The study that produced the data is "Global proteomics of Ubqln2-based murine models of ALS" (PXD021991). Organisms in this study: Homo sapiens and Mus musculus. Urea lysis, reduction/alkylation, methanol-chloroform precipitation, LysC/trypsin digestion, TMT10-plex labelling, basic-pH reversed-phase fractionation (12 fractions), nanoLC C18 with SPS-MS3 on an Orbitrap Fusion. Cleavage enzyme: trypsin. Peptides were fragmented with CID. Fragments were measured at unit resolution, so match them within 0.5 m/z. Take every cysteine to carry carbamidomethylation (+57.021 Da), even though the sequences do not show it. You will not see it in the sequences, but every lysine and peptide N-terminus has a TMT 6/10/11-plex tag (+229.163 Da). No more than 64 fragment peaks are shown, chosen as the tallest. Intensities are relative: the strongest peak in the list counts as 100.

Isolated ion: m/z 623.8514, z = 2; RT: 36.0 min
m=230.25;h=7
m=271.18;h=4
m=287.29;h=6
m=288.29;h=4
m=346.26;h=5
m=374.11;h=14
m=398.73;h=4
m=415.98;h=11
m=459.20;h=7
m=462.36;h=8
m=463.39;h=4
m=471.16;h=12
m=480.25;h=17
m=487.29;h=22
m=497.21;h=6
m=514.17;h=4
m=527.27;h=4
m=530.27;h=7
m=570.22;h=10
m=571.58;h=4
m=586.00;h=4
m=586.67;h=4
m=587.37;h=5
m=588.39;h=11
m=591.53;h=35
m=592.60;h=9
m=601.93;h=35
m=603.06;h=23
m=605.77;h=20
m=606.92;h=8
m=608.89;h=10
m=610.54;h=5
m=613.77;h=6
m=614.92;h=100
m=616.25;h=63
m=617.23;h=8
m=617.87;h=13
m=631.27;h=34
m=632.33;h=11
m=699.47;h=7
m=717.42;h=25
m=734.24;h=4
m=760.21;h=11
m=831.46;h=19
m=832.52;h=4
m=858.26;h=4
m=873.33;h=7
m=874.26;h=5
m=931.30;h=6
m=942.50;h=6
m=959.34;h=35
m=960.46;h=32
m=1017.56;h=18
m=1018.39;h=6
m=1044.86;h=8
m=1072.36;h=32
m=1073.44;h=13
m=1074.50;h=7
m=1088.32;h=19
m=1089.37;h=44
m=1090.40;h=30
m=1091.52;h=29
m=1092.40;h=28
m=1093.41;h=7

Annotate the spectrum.
415.98 y3, 530.27 y4, 631.27 y5, 760.21 y6, 873.33 y7, 960.46 y8, 287.29 b1, 374.11 b2, 487.29 b3, 616.25 b4, 717.42 b5, 831.46 b6, 959.34 b7, 1072.36 b8, 271.18 y2-NH3, 346.26 a2, 459.20 a3, 614.92 precursor-H2O^2, 617.23 b4 M+1, 632.33 y5 M+1, 832.52 b6 M+1, 874.26 y7 M+1, 1073.44 b8 M+1

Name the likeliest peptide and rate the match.
GSLETNQLR (prob. 0.99)

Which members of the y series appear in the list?
y3, y4, y5, y6, y7 and y8.

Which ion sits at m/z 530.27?
m/z 530.27 represents y4, namely the last 4 residues (NQLR), charge 1+.